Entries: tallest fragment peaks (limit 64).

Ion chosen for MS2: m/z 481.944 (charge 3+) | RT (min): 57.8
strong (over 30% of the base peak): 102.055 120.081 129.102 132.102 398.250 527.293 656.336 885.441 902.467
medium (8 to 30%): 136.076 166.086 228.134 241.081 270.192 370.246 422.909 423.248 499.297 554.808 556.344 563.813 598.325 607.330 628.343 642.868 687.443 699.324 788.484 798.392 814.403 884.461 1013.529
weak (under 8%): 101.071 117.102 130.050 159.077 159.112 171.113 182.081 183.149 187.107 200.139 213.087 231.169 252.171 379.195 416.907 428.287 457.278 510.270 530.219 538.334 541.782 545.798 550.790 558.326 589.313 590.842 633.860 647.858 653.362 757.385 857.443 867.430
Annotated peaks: 132.102 y1+ +L; 231.169 y2+ +V; 687.443 y7+; 788.484 y8+ +T; 270.192 b2+ +RL; 398.250 b3+ +Q; 527.293 b4+ +E; 656.336 b5+ +E; 757.385 b6+ +T; 379.195 b6++; 814.403 b7+ +G; 885.441 b8+ +A; 1013.529 b9+ +K; 563.813 b10++ +I; 607.330 b11++ +S; 510.270 b4-NH3+; 867.430 b8-H2O+; 554.808 b10-H2O++; 598.325 b11-H2O++; 647.858 b12-H2O++; 499.297 a4+; 628.343 a5+; 857.443 a8+; 159.077 internal-TG; 159.112 internal-SV-CO; 187.107 internal-SV; 200.139 internal-AK; 370.246 internal-GAKI; 428.287 internal-KISV; 101.071 Imm-Q; 102.055 Imm-E
Rank 1: RLQEETGAKISVL, probability 0.99
Modifications: none
Backbone bonds with an ion: 11 of 12
Protein: KH domain-containing, RNA-binding, signal transduction-associated protein 1 (KHDRBS1, Q07666)
Protein positions: 186-198
Species: Homo sapiens
Order taken from the database: R1-L2

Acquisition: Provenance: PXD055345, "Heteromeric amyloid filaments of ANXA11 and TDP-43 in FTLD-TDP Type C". The sample was sourced from Homo sapiens. The sample: material: prefrontal cortex, sarkosyl-insoluble filament extract; clinical group: FTLD-TDP type C; extract: sarkosyl-insoluble, chymotrypsin digest; fraction: 2. The proteins were cleaved with chymotrypsin. Acquisition: HCD on Q Exactive Plus.